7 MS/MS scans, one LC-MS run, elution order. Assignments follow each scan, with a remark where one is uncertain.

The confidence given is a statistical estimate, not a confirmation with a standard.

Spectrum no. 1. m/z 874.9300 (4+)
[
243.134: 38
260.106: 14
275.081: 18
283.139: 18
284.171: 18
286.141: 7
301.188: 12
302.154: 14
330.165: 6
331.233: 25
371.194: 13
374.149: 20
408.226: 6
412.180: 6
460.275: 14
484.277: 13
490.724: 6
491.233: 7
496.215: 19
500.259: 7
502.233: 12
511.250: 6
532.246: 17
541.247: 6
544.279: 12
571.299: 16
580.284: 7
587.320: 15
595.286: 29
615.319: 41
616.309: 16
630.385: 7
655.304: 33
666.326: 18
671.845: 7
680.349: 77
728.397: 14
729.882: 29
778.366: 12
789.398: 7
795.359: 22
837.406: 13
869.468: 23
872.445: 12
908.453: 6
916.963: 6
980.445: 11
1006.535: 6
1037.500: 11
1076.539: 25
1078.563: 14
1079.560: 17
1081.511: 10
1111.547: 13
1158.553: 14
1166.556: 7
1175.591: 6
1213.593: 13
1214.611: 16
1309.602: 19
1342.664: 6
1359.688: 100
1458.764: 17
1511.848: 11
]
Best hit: IEPSSSHVAEGQTLDLN(deam)C(cam)VVPGQAHAQVTWHK
Probability: 0.60
Lower-ranked matches: IEPSSSHVAEGQ(deam)TLDLNC(cam)VVPGQAHAQVTWHK (0.20); IEPSSSHVAEGQTLDLNC(cam)VVPGQAHAQVTWHK picked at isotope +1 (0.10)
From protein: Basement membrane-specific heparan sulfate proteoglycan core protein (HSPG2, P98160)
Marked peaks for the first candidate: 243.134 [b2], 283.139 [internal PGQ], 284.171 [y2], 330.165 [internal TLD], 491.233 [internal PGQAH], 496.215 [internal PSSSH], 571.299 [y4], 595.286 [internal PSSSHV], 671.845 [y12-NH3^2], 680.349 [y12^2], 729.882 [y13^2], 837.406 [b8], 869.468 [y7], 908.453 [b9], 916.963 [y16^2], 1006.535 [y8], 1037.500 [b10], 1342.664 [y12-NH3], 1359.688 [y12], 1458.764 [y13]

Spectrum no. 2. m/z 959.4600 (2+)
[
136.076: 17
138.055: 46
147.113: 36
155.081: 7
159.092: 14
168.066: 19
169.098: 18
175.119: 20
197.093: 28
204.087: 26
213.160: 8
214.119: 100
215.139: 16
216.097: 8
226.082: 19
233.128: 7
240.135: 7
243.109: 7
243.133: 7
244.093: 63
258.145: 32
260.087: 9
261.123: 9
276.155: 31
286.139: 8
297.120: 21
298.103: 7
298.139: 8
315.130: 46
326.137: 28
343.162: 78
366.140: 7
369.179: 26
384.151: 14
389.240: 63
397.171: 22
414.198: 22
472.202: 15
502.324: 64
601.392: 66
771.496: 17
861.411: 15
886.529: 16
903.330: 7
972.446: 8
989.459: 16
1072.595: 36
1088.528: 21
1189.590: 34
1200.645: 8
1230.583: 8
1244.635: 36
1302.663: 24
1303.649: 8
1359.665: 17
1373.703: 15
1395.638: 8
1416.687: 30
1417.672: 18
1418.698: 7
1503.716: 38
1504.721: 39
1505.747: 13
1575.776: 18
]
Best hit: VNEASGDGDGEDAVVILEK picked at isotope +1
Probability: 0.90
Modified residues: none | Formula: C79H129N21O34 | Explained intensity: 67% | Backbone bonds with an ion: 14 of 18 | From protein: m7GpppX diphosphatase (DCPS, Q96C86)
Marked peaks: 147.113 [y1], 197.093 [b2-NH3], 213.160 [internal VI], 214.119 [b2], 215.139 [internal LE-CO], 216.097 [internal ASG], 226.082 [internal NE-H2O], 243.133 [internal LE], 244.093 [internal NE], 258.145 [y2-H2O], 260.087 [internal SGD], 276.155 [y2], 286.139 [internal DAV], 297.120 [internal NEA-H2O], 315.130 [internal NEA], 326.137 [b3-NH3], 343.162 [b3], 389.240 [y3], 397.171 [b4-NH3], 414.198 [b4], 502.324 [y4], 601.392 [y5], 771.496 [y7], 886.529 [y8], 1072.595 [y10], 1244.635 [y12], 1359.665 [y13], 1416.687 [y14], 1503.716 [y15], 1504.721 [y15 iso1]

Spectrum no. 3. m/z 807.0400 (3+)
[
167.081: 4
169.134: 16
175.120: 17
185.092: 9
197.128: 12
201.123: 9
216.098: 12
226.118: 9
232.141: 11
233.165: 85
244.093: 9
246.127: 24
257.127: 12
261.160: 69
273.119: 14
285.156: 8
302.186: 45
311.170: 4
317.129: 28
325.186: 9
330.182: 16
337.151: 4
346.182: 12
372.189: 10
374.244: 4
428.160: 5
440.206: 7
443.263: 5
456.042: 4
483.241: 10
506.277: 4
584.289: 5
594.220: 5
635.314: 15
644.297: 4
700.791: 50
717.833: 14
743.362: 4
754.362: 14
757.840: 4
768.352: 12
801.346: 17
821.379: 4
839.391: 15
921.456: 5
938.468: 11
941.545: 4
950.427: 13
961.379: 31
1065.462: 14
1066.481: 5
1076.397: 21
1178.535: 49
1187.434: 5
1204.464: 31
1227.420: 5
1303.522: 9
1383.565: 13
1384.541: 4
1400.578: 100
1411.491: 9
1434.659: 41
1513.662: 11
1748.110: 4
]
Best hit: FLLSQGVC(cam)IPVQDC(cam)GC(cam)THNGR picked at isotope +1
Probability: 0.70
Lower-ranked matches: FLLSQ(deam)GVC(cam)IPVQDC(cam)GC(cam)THNGR (0.15)
A deamidated peptide is hard to tell from a heavier isotope of the unmodified one.
From protein: IgGFc-binding protein (FCGBP, Q9Y6R7)
Marked peaks for the first candidate: 169.134 [internal PV-CO], 175.120 [y1], 197.128 [internal PV], 201.123 [internal LS], 216.098 [internal SQ], 232.141 [y2], 233.165 [a2], 244.093 [internal QD], 261.160 [b2], 273.119 [internal SQG], 285.156 [internal QGV], 317.129 [internal GVC(cam)], 325.186 [internal PVQ], 346.182 [y3], 372.189 [internal SQGV], 374.244 [b3], 443.263 [b4-H2O], 483.241 [y4], 584.289 [y5], 594.220 [y10-NH3^2], 700.791 [y12^2], 801.346 [y7], 961.379 [y8], 1076.397 [y9], 1187.434 [y10-NH3], 1204.464 [y10], 1303.522 [y11], 1383.565 [y12-NH3], 1400.578 [y12], 1513.662 [y13]

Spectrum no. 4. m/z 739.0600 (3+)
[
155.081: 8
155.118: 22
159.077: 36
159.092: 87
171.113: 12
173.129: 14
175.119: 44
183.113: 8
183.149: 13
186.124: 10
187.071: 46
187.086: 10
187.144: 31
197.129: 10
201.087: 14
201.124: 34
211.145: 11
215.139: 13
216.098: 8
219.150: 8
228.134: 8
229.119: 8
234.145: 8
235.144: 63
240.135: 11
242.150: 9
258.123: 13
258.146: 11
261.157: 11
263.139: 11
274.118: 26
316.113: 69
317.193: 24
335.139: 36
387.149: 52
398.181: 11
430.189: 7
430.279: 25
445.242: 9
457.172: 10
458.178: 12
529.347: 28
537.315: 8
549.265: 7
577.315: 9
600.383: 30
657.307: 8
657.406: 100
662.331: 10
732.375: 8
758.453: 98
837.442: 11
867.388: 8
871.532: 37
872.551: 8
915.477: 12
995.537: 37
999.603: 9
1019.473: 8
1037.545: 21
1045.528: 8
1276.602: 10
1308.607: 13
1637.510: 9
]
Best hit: GKEDPWNSITSGALTGAVLAAR picked at isotope +1
Probability: 0.90
Modified residues: none | Formula: C96H156N28O32 | Explained intensity: 39% | Backbone bonds with an ion: 11 of 21 | From protein: Mitochondrial import inner membrane translocase subunit Tim17-B (TIMM17B, O60830)
Marked peaks: 159.092 [imm(W)], 175.119 [y1], 186.124 [b2], 216.098 [internal SGA], 228.134 [internal GAV], 242.150 [internal GAL], 317.193 [y3], 398.181 [internal PWN], 430.189 [b4], 430.279 [y4], 529.347 [y5], 600.383 [y6], 657.406 [y7], 758.453 [y8], 871.532 [y9], 999.603 [y11]

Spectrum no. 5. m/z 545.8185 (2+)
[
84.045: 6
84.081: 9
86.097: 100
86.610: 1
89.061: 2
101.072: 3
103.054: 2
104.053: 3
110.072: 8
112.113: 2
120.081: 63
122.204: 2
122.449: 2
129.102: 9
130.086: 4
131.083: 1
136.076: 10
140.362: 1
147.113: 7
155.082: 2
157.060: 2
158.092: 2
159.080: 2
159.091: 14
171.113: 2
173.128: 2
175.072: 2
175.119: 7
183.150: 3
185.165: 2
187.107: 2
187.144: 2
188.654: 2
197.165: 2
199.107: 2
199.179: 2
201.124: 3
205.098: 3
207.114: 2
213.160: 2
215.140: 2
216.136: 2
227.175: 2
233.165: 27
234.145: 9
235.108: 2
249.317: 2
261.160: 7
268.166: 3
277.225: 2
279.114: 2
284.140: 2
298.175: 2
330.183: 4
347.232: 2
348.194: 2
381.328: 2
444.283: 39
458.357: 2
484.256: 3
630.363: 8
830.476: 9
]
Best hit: IFSLWPLSK
Probability: 0.99
Modified residues: none | Formula: C55H83N11O12 | Explained intensity: 77% | Backbone bonds with an ion: 7 of 8 | From protein: N-acetylneuraminate (7)9-O-acetyltransferase (CASD1, Q96PB1)
Marked peaks: 84.081 [imm(K-NH3)], 86.097 [imm(L/I)], 120.081 [imm(F)], 129.102 [y1-H2O], 130.086 [y1-NH3], 147.113 [y1], 159.091 [imm(W)], 173.128 [internal SL-CO], 201.124 [internal SL], 207.114 [internal FS-CO], 216.136 [y2-H2O], 233.165 [a2], 234.145 [y2], 235.108 [internal FS], 261.160 [b2], 284.140 [internal WP], 298.175 [internal PLS], 330.183 [b3-H2O], 347.232 [y3], 348.194 [b3], 444.283 [y4], 484.256 [internal SLWP], 630.363 [y5], 830.476 [y7]

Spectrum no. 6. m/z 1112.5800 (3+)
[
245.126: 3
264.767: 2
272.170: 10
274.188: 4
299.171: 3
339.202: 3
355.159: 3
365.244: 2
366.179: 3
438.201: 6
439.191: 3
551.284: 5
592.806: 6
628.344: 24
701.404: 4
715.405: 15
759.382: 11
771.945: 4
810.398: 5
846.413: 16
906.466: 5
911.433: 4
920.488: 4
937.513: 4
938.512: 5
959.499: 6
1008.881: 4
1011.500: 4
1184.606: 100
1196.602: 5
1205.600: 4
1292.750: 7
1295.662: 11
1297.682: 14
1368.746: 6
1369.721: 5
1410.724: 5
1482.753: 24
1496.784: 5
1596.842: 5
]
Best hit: C(cam)TATNAAGTTQSHVLLLVQALPQISMPQEVR picked at isotope +1
Probability: 0.70
Lower-ranked matches: C(cam)TATN(deam)AAGTTQSHVLLLVQALPQISMPQEVR (0.10); C(cam)TATNAAGTTQ(deam)SHVLLLVQALPQISMPQEVR (0.05); C(cam)TATNAAGTTQSHVLLLVQ(deam)ALPQISMPQEVR (0.05)
From protein: Basement membrane-specific heparan sulfate proteoglycan core protein (HSPG2, P98160)
Marked peaks for the first candidate: 274.188 [y2], 299.171 [internal VQA], 339.202 [internal LPQ], 355.159 [internal PQE], 592.806 [y10^2], 628.344 [y5], 759.382 [y6], 846.413 [y7], 959.499 [y8], 1184.606 [y10], 1297.682 [y11], 1368.746 [y12], 1496.784 [y13]

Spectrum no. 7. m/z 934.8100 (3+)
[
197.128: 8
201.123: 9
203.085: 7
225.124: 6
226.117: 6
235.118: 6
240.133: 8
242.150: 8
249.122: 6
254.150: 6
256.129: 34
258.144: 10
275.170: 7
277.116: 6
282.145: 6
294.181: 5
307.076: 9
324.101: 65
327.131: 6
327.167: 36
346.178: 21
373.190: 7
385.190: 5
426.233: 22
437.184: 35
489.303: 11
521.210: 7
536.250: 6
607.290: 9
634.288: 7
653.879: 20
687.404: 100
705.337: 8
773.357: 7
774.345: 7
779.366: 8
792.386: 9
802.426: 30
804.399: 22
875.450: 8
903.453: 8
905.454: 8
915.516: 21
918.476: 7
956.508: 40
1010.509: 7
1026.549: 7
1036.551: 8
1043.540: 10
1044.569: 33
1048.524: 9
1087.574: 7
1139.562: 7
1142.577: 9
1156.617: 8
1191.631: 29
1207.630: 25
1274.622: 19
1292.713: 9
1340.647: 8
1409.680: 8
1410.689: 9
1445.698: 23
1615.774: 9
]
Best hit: YC(cam)LVAVPHGNDIASLFELDPTTLQK picked at isotope +1
Probability: 0.85
Modified residues: carbamidomethylation on C2 | Formula: C126H197N31O39S | Explained intensity: 47% | Backbone bonds with an ion: 13 of 24 | From protein: Inositol 1,4,5-trisphosphate-gated calcium channel ITPR3 (ITPR3, Q14573)
Marked peaks: 197.128 [internal VP], 201.123 [internal SL], 235.118 [internal PH], 242.150 [internal LQ], 249.122 [internal FE-CO], 258.144 [y2-NH3], 275.170 [y2], 277.116 [internal FE], 324.101 [b2], 373.190 [internal C(cam)LV], 437.184 [b3], 489.303 [y4], 521.210 [internal PHGND], 536.250 [b4], 607.290 [b5], 687.404 [y6], 802.426 [y7], 915.516 [y8], 1026.549 [y9-H2O], 1044.569 [y9], 1048.524 [y19^2], 1191.631 [y10], 1410.689 [b13]

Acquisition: Derived from Homo sapiens. The sample: material: colon mucosa biopsy (sigmoid); clinical group: healthy control; method: nanoLC C18, Q Exactive Plus, positive DDA, label-free. Proteins were subjected to digestion with trypsin. Fragmentation technique: HCD.